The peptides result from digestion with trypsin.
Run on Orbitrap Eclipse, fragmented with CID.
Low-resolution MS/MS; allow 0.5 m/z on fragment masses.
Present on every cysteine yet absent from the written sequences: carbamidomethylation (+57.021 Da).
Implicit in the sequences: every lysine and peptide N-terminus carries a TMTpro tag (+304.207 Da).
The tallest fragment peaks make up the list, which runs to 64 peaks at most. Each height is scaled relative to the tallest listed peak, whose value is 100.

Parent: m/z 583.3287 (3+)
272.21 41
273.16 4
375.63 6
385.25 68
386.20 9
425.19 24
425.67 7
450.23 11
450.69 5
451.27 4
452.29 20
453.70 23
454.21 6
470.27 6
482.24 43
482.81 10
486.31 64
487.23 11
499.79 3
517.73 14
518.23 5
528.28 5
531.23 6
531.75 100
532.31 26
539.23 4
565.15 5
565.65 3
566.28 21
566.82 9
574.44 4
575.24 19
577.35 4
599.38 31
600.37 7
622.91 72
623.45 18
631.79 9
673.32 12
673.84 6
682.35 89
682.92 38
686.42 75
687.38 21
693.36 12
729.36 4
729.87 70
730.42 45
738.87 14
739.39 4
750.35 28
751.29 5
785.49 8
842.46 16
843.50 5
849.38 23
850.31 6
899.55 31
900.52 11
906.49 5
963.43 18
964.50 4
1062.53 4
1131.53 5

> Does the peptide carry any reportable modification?
No, there is none to report.

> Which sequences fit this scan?
CDIGVGGVSITLPR (confidence 99%)

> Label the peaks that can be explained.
{"y2": 272.21, "y3": 385.25, "y4": 486.31, "y5": 599.38, "y6": 686.42, "y7": 785.49, "y8": 842.46, "y9": 899.55, "y9^2": 450.23, "y10^2": 499.79, "y11^2": 528.28, "b3": 693.36, "b4": 750.35, "b5": 849.38, "b5^2": 425.19, "b6": 906.49, "b6^2": 453.70, "b7": 963.43, "b7^2": 482.24, "b8": 1062.53, "b8^2": 531.75, "b9^2": 575.24, "b10^2": 631.79, "b11^2": 682.35, "b12^2": 738.87, "b9-H2O": 1131.53, "b9-H2O^2": 566.28, "b10-H2O^2": 622.91, "b11-H2O^2": 673.32, "b12-H2O^2": 729.87, "prec-H2O^3": 577.35, "y3 13C": 386.20, "y4 13C": 487.23, "y5 13C": 600.37, "y6 13C": 687.38, "b4 13C": 751.29, "y8 13C": 843.50, "b5 13C": 850.31, "y9 13C": 900.52, "b7 13C": 964.50}

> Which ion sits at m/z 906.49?
Identity of m/z 906.49: b6 - the first 6 residues (CDIGVG), charge 1+.

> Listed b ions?
b3, b4, b5, b6, b7, b8, b9, b10, b11 and b12.

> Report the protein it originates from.
Cyclohexadienyl dehydratase (KY5_0958c, A0A291Q3A5), residues 110 to 123.